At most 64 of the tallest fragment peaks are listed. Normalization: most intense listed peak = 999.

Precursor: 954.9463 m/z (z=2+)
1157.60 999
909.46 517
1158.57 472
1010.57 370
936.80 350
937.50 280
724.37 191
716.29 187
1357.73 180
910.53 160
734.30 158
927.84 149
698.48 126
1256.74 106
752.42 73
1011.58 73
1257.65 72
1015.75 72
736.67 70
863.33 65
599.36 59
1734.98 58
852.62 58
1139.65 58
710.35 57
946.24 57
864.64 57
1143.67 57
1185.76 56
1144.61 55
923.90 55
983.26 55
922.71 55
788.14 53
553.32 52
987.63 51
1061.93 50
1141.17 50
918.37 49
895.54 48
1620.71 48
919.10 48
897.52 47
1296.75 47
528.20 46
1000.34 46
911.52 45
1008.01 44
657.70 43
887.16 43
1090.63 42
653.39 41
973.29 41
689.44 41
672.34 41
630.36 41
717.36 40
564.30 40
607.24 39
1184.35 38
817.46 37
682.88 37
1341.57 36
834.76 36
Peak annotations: 724.37 y5, 852.62 y6 +Q, 909.46 y7 +G, 1010.57 y8 +T, 1157.60 y9 +F, 1256.74 y10 +V, 1357.73 y11 +T, 653.39 b6, 752.42 b7 +V, 1734.98 b15, 1139.65 y9-H2O, 734.30 b7-H2O, 1341.57 b12-H2O, 910.53 y7 M+1, 1011.58 y8 M+1, 1158.57 y9 M+1, 1257.65 y10 M+1
Possible sequences: {"FSESTTVFTGQC[+71.0371]FIDR": "75%", "anything else": "25%"}
Observed mass: 1907.878 Da

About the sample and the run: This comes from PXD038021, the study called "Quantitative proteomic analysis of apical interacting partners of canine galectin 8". The sample derives from Canis lupus familiaris. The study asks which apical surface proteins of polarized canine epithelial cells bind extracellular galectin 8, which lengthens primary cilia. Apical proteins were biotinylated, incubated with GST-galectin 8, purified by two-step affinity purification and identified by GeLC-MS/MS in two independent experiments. Experimental condition: treatment: GST-galectin 8 pull-down; extract: apical biotinylation and two-step affinity purification. The sample was digested using trypsin. Instrument: LTQ Orbitrap Elite, CID. The fragment scans are low resolution (about ±0.5 m/z).